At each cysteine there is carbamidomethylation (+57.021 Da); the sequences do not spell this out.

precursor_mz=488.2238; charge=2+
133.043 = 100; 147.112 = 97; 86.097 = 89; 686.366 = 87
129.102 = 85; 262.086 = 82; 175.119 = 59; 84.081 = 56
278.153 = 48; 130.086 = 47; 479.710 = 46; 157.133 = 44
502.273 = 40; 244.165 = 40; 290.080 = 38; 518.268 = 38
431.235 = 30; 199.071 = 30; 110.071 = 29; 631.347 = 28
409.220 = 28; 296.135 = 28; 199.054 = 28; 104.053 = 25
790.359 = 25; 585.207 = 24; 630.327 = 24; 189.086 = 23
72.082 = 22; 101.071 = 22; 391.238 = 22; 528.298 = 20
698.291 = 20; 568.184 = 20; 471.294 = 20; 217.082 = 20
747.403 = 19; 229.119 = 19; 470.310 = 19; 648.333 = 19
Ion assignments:
y1	147.112
y2	278.153
y3	391.238
y4	528.298
y6	686.366
b2	290.080
b5	585.207
b6	698.291
y1-H2O	129.102
y1-NH3	130.086
a1	133.043
a2	262.086
precursor-NH3++	479.710
internal-ES-CO	189.086
internal-ES-H2O	199.071
internal-ES	217.082
internal-SAH	296.135
internal-SAHL	409.220
imm(K-NH3)	84.081
imm(L/I)	86.097
imm(M)	104.053
imm(H)	110.071
Call: CESAHLMK, probability 0.99
PTMs: only the fixed ones
Formula: C39H66N12O13S2
Calculated mass: 974.4314 Da
Mass error: +1.7 ppm
Share of listed intensity explained: 67%
Organism: Nasonia vitripennis

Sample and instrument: The biological material was derived from Nasonia vitripennis. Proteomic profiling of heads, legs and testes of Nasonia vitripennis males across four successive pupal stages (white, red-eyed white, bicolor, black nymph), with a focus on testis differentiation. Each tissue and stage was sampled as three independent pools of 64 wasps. Enzyme: trypsin. Which instrument? Q Exactive HF.